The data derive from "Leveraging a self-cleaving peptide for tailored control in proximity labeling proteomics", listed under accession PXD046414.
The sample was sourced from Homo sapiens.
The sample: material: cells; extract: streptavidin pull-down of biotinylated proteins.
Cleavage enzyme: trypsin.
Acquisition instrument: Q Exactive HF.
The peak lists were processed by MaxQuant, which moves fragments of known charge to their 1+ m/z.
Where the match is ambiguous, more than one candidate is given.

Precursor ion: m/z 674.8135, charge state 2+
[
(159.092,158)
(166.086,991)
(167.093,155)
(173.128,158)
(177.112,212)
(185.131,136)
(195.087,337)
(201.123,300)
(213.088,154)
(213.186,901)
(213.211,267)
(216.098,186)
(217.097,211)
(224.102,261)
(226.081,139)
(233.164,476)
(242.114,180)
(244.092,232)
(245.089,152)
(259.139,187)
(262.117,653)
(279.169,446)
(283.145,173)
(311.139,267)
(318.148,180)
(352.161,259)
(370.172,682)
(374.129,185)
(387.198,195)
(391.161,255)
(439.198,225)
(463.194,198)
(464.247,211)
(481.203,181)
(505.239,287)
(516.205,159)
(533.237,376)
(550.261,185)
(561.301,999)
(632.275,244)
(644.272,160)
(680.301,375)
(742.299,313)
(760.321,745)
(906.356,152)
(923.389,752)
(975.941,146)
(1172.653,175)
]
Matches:
1. FNEPGSQYFIF | very strong, 99%
PTMs: none
Precursor error: -0.8 ppm
Matched intensity: 42%
Cleavages seen: 6 of 10
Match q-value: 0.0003
Protein's organism: Homo sapiens
Order not fixed by the main ion series: F1-N2, P4-Q7
What each peak is:
[
(159.092,158) (?)
(166.086,991) (y1)
(167.093,155) (?)
(173.128,158) (?)
(177.112,212) (?)
(185.131,136) (?)
(195.087,337) (?)
(201.123,300) (?)
(213.088,154) (?)
(213.186,901) (?)
(213.211,267) (?)
(216.098,186) (?)
(217.097,211) (?)
(224.102,261) (PGS-H2O internal)
(226.081,139) (?)
(233.164,476) (?)
(242.114,180) (PGS internal)
(244.092,232) (?)
(245.089,152) (b2-NH3)
(259.139,187) (?)
(262.117,653) (b2)
(279.169,446) (y2)
(283.145,173) (?)
(311.139,267) (?)
(318.148,180) (?)
(352.161,259) (?)
(370.172,682) (PGSQ internal)
(374.129,185) (?)
(387.198,195) (?)
(391.161,255) (b3)
(439.198,225) (QYF internal)
(463.194,198) (?)
(464.247,211) (?)
(481.203,181) (?)
(505.239,287) (?)
(516.205,159) (?)
(533.237,376) (PGSQY internal)
(550.261,185) (?)
(561.301,999) (?)
(632.275,244) (?)
(644.272,160) (?)
(680.301,375) (PGSQYF internal)
(742.299,313) (?)
(760.321,745) (b7)
(906.356,152) (b8-NH3)
(923.389,752) (b8)
(975.941,146) (?)
(1172.653,175) (?)
]